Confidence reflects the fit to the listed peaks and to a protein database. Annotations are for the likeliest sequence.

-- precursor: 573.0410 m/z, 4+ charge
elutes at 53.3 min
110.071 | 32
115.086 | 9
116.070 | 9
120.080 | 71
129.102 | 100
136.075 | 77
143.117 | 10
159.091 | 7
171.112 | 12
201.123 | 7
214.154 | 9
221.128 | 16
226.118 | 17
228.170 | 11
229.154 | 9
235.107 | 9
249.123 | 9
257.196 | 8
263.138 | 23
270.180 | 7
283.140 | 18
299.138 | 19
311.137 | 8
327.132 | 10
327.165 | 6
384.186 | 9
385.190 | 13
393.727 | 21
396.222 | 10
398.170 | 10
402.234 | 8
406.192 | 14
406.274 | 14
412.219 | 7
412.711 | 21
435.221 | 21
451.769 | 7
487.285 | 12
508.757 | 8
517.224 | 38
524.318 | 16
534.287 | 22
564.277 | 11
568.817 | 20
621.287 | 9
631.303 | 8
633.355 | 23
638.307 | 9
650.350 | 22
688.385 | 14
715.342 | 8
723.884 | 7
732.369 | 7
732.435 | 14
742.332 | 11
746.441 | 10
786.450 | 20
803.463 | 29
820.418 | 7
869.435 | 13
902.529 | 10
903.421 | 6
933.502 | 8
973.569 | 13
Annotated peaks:
  406.192 y4
  534.287 y5
  633.355 y6
  803.463 y8
  402.234 y8^2
  902.529 y9
  451.769 y9^2
  973.569 y10
  487.285 y10^2
  568.817 y11^2
  650.350 y12^2
  723.884 y13^2
  517.224 b5
  742.332 b7
  384.186 b4-H2O
  869.435 b16-H2O^2
  143.117 internal AV-CO
  171.112 internal AV
  221.128 internal TF-CO
  226.118 internal PQ
  228.170 internal VK
  235.107 internal YA
  249.123 internal TF
  257.196 internal KK
  270.180 internal VAV
  299.138 internal YY-CO
  311.137 internal FY
  327.132 internal YY
  327.165 internal PQT
  398.170 internal YYA
  120.080 F immonium
  136.075 Y immonium
Suggested sequence: GSKEDPQTFYYAVAVVKKDSG [0.99]
Monoisotopic mass: 2288.1325 Da; Precursor mass error: +1.1 ppm; Explained intensity: 53%; From protein: Serotransferrin (TF, P02787); Residues: 105-125; Taxon: Homo sapiens; Measured neutral mass: 2288.135 Da; Order taken from the database: G1-D5, P6-Q7, A14-V15, K18-G21
Probable co-eluting peptide: KDDYVKALPGQLKPF (3+), giving y2 263.138, b5 621.287, y7 786.450, b7 820.418, b8 933.502

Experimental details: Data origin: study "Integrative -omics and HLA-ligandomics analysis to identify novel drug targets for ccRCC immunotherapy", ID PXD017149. This one is from Homo sapiens. There was no protease digestion in this experiment. Spectra from LTQ Orbitrap, fragmentation method HCD.